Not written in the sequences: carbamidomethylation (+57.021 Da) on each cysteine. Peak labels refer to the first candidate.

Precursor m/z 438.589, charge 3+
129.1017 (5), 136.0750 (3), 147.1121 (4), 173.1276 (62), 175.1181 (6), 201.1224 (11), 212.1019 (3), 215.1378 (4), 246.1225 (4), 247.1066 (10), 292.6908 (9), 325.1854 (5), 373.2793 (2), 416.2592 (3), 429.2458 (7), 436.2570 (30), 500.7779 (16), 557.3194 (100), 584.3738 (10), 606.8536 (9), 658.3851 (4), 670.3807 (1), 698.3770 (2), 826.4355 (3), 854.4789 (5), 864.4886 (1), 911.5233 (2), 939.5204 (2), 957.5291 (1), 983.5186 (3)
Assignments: 175.1181 (y1 +R); 416.2592 (y3 +QL); 658.3851 (y5 +LE); 436.2570 (y7^2 +GR); 500.7779 (y8^2 +E); 557.3194 (y9^2 +L); 606.8536 (y10^2 +V); 201.1224 (b2 +TV); 854.4789 (y7-17); 983.5186 (y8-17); 173.1276 (a2)
Best candidate: TVLEGRLEQLR
Confidence: 0.99
Other candidates: n/a
Modified residues: none | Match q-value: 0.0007 | Protein: Cell wall synthesis protein Wag31 (wag31, A0R006)

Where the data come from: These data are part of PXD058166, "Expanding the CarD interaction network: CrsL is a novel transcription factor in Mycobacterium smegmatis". Sample: Mycolicibacterium smegmatis. Sample details: material: cells; genotype: CarD-FLAG; treatment: anhydrotetracycline induction; dose: 1 ng/mL anhydrotetracycline; time: stationary phase (24 h); medium: Middlebrook 7H9 with 0.2% glycerol and 0.05% Tween 80; extract: anti-FLAG immunoprecipitation eluate. The protease here was trypsin. The fragmentation method was HCD, and the measurements were made on Orbitrap Fusion Lumos.